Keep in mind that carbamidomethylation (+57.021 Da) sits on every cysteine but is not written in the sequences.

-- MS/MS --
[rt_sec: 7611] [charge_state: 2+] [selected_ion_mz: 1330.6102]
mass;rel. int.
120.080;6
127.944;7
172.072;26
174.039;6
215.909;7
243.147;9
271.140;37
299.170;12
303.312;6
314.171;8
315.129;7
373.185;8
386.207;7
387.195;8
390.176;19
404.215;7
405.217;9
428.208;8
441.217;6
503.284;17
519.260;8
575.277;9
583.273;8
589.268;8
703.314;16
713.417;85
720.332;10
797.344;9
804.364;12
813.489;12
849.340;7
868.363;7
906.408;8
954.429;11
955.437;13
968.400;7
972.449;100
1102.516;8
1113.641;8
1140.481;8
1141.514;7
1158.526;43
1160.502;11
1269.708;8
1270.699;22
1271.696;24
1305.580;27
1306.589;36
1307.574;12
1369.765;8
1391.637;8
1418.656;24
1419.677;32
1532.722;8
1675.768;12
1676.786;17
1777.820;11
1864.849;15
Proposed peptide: GNVFTDYSTGSILFGEPATNAQHSF
Assignment confidence: 99%
Molecular formula: C119H170N30O40
Calculated mass: 2659.2191 Da
Error: -5.0 ppm
Intensity explained: 46%
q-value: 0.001
Observed mass: 2659.206 Da
Assigned peaks: 390.18 y3, 589.27 y5, 703.31 y6, 804.36 y7, 972.45 y9, 1158.53 y11, 1305.58 y12, 1418.66 y13, 172.07 b2, 271.14 b3, 519.26 b5, 797.34 b7, 954.43 y9-H2O, 955.44 y9-NH3, 968.40 b9-NH3, 243.15 a3, 120.08 imm F, 1306.59 y12 isotope

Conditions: The peptides come from proteins digested with trypsin. The method of fragmentation was HCD.